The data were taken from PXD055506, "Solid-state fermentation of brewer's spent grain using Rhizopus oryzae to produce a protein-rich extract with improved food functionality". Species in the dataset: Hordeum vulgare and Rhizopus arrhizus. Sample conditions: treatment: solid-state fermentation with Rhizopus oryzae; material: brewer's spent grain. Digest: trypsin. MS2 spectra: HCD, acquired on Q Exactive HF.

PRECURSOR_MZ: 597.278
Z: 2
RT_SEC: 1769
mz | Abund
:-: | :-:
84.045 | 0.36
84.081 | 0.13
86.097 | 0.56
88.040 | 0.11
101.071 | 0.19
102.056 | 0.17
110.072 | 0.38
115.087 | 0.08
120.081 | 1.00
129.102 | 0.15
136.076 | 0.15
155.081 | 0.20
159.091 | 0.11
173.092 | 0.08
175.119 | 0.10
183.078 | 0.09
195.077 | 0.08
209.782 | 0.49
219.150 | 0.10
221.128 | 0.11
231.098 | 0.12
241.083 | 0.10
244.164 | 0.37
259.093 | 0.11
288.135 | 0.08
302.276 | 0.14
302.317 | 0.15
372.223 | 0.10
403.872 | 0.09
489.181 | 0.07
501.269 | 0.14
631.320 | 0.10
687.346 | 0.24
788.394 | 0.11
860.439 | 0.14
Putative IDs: {"EEFTWEQPK": 0.99}
Molecular formula: C55H76N12O18
Calculated monoisotopic mass: 1192.5401 Da
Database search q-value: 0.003
Neutral mass: 1192.541 Da
Residues whose order the peaks leave open: P8-K9
Matched peaks: imm E-H2O (84.045) | imm K-NH3 (84.081) | imm Q (101.071) | a1 (102.056) | imm F (120.081) | y1-H2O (129.102) | imm W (159.091) | a2 (231.098) | b2-H2O (241.083) | y2 (244.164) | b2 (259.093) | y3 (372.223) | y4 (501.269) | y5 (687.346) | y6 (788.394)